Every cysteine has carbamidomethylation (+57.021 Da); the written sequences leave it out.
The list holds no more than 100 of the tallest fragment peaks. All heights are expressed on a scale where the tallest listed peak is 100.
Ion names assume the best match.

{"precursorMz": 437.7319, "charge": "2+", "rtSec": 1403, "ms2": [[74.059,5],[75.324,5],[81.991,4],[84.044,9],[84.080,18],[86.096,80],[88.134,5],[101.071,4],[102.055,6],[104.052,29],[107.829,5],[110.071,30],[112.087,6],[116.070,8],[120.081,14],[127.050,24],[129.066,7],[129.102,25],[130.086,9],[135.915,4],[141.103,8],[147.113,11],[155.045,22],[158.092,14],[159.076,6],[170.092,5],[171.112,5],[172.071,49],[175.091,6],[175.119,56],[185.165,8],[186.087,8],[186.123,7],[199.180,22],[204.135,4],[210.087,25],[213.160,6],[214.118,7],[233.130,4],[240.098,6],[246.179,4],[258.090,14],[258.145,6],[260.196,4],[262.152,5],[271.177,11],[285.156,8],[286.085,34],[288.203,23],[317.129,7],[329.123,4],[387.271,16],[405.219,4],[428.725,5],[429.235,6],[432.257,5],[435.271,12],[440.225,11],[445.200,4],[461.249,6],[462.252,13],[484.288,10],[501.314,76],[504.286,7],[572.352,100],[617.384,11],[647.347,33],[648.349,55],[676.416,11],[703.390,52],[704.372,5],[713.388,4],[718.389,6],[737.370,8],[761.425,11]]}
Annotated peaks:
ion	m/z
immonium L/I	86.096
immonium M	104.052
immonium R-NH3	112.087
b2-NH3	155.045
y1-NH3	158.092
b2	172.071
y1	175.119
internal VI-CO	185.165
internal AN	186.087
internal NV-CO	186.123
internal VI	213.160
internal NV	214.118
y2-NH3	271.177
internal ANV	285.156
b3-NH3	286.085
y2	288.203
internal NMA	317.129
y3	387.271
precursor-H2O²⁺	428.725
y4-NH3	484.288
y4	501.314
y5	572.352
y6	703.390
Interpretation: GNMANVIR (very high, 99%)
Formula: C35H63N13O11S
Calculated monoisotopic mass: 873.4491 Da
Precursor mass error: +0.2 ppm
Bond coverage: 6 of 7
From protein: ADP/ATP translocase (TGME49_249900, A0A125YLS6)
Location: 91-98
Protein's organism: Toxoplasma gondii
Stretches of unproven order: G1-N2

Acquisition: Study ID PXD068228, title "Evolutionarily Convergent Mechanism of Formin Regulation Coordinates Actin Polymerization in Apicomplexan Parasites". Species: Toxoplasma gondii ME49. Sample conditions: strain: ME49; extract: in-gel tryptic digest. Digest: trypsin. What were the spectra measured on? Orbitrap Eclipse.